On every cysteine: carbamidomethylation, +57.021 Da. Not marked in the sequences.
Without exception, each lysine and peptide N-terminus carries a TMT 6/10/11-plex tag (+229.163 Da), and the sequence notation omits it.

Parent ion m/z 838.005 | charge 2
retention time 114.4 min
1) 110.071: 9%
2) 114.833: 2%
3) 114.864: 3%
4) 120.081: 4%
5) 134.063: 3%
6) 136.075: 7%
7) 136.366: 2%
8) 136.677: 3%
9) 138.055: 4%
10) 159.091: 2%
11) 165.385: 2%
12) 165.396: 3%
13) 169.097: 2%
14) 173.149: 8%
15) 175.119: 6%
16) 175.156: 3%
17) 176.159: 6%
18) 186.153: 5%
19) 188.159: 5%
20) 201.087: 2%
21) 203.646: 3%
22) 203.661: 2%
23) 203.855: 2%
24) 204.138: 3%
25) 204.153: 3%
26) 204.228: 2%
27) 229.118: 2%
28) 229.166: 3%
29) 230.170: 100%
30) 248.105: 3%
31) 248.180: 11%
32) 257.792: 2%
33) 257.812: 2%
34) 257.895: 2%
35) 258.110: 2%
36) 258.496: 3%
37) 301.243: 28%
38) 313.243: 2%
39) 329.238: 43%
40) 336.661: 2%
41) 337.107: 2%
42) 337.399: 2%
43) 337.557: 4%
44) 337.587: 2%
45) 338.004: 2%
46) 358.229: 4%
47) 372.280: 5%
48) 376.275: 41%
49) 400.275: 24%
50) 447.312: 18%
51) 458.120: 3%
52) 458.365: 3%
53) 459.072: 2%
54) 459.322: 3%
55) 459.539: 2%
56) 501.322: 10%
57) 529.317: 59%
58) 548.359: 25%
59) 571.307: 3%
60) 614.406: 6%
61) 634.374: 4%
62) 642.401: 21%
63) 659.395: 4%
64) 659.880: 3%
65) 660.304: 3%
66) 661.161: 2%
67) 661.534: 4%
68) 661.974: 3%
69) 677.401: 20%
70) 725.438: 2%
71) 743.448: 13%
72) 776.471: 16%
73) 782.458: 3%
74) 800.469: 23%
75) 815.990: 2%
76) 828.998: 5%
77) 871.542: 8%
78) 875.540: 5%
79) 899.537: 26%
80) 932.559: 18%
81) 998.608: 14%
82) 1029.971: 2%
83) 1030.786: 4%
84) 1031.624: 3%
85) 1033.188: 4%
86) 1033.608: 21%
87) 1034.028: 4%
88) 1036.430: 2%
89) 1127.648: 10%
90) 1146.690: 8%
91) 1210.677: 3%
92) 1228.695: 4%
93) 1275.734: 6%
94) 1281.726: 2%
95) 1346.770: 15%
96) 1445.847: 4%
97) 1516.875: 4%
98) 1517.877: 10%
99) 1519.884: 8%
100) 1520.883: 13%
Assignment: VAEITGVVETAK [0.99]
Modified residues: only the fixed ones; Molecular formula: C69[13C]8H133N15[15N]2O23; Share of listed intensity explained: 72%; Cleavages seen: 11 of 11; Protein: RNA polymerase-associated protein RTF1 homolog (Rtf1, A2AQ19); Neutral mass: 1673.995 Da; Order not shown by the fragments: none
Labelled peaks: 230.170 [intact tag], 529.317 [b3], 329.238 [b1], 376.275 [y1], 301.243 [a1], 899.537 [b7], 548.359 [y3], 400.275 [b2], 800.469 [b6], 642.401 [b4], 1033.608 [y8], 677.401 [y4], 447.312 [y2], 932.559 [y7], 776.471 [y5], 1346.770 [y11], 998.608 [b8], 743.448 [b5], 501.322 [a3], 1127.648 [b9], 871.542 [a7], 1146.690 [y9], 1275.734 [y10], 614.406 [a4], 875.540 [y6], 828.998 [parent-H2O^2], 372.280 [a2], 659.395 [y4-H2O], 1228.695 [b10], 782.458 [b6-H2O], 1210.677 [b10-H2O], 201.087 [internal AE], 725.438 [b5-H2O], 1281.726 [b11-H2O], 229.118 [internal VE]

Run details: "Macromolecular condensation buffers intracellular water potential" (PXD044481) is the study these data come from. The biological source of the sample is Mus musculus. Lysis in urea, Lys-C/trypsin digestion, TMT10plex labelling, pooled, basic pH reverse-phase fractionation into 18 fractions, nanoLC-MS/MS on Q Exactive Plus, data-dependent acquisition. The protease used was trypsin. Fragmentation method: HCD.